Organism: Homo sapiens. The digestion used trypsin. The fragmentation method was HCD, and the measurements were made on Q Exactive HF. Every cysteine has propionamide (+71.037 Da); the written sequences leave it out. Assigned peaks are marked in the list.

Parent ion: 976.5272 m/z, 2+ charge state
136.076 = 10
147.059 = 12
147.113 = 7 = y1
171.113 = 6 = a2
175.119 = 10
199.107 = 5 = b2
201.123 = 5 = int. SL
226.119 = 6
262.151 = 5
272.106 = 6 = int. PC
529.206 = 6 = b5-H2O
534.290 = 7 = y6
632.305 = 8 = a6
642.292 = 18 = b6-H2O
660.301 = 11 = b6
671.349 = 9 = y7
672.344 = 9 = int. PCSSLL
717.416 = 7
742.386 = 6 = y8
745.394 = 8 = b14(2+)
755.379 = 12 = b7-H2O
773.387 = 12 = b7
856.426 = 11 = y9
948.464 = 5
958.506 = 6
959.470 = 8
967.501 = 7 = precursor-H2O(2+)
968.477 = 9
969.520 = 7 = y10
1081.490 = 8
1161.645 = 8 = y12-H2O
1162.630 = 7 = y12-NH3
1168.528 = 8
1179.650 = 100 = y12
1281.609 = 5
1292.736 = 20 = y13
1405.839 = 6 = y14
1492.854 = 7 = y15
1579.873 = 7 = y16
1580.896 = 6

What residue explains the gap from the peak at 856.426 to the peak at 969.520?
The peaks are 113.094 apart, matching leucine or isoleucine (L/I) with residue mass 113.084.

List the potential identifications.
TPCSSLLPLLNAHAATSGK
Estimated probability: 90%

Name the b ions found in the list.
b2, b6, b7 and b14.

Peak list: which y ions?
y1, y6, y7, y8, y9, y10, y12, y13, y14, y15 and y16.